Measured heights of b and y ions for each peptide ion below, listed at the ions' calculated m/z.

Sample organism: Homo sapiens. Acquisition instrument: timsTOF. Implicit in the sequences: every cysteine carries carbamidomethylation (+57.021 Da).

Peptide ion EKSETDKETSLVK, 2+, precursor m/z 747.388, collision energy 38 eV
258.145 56 b2
474.219 77 b4
676.388 56 y6
690.294 100 b6
919.509 29 y8
1020.557 80 y9
1236.632 53 y11

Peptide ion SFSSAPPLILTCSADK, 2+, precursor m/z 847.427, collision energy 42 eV
409.172 73 b4
480.209 81 b5
681.287 72 y6
794.371 100 y7
907.455 28 y8
1117.592 78 y10
1214.645 96 y11
1274.645 41 b12

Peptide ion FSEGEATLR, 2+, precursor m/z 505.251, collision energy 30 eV
288.203 9 y2
389.251 16 y3
460.288 31 y4
589.330 20 y5
621.251 8 b6
646.352 96 y6
775.394 66 y7
862.427 100 y8

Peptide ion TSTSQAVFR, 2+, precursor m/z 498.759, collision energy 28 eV
322.187 38 y2
421.256 39 y3
492.293 81 y4
576.262 45 b6
620.352 70 y5
707.383 100 y6
808.431 93 y7
895.463 43 y8

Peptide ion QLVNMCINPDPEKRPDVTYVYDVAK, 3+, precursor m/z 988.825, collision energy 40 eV
341.218 69 b3
455.261 58 b4
595.309 40 y5
713.372 49 y12++
746.332 26 b6
859.416 45 b7
890.467 10 y15++
947.981 58 y16++
954.459 79 b16++
973.459 11 b8
996.507 96 y17++
1053.529 66 y18++
1054.517 91 b18++
1057.556 57 y9
1110.071 28 y19++
1185.539 61 b10
1185.583 100 b20++
1190.086 12 y20++
1269.636 60 y11

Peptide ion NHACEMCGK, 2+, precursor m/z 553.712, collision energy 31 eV
252.109 35 b2
323.146 20 b3
364.165 54 y3
483.177 72 b4
495.205 22 y4
612.219 48 b5
624.248 29 y5
743.260 65 b6
784.279 36 y6
855.316 100 y7
903.291 34 b7
960.312 30 b8

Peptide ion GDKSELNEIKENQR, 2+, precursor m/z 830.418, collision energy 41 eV
388.183 88 b4
417.220 91 y3
517.225 70 b5
546.263 100 y4
630.309 70 b6
674.358 35 y5
787.442 57 y6
873.395 97 b8
916.485 45 y7
986.479 62 b9
1030.528 74 y8

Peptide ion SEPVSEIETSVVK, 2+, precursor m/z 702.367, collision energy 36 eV
314.135 61 b3
500.235 71 b5
533.329 67 y5
775.456 92 y7
904.499 38 y8
991.531 100 y9
1090.599 31 y10

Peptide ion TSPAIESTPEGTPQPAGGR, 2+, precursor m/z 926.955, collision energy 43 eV
357.177 100 b4
457.252 53 y5
599.304 82 b6
682.363 73 y7
787.383 30 b8
1066.528 23 y11

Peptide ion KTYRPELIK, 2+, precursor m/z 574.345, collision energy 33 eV
260.197 50 y2
373.281 39 y3
549.314 100 b4
755.477 50 y6
775.410 54 b6
888.494 52 b7
918.541 41 y7
1001.578 62 b8
1019.588 45 y8

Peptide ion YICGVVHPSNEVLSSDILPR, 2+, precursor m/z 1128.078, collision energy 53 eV
385.256 49 y3
437.185 25 b3
494.207 77 b4
498.340 77 y4
593.275 34 b5
692.344 100 b6
787.431 55 y7
829.403 53 b7
900.515 40 y8
926.455 12 b8
1127.530 66 b10
1128.626 64 y10
1355.641 28 b12
1426.754 47 y13
1662.881 62 y15

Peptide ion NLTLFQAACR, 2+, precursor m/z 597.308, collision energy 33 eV
329.182 35 b3
406.187 37 y3
477.224 52 y4
589.334 74 b5
605.282 56 y5
752.351 89 y6
865.435 38 y7
966.483 100 y8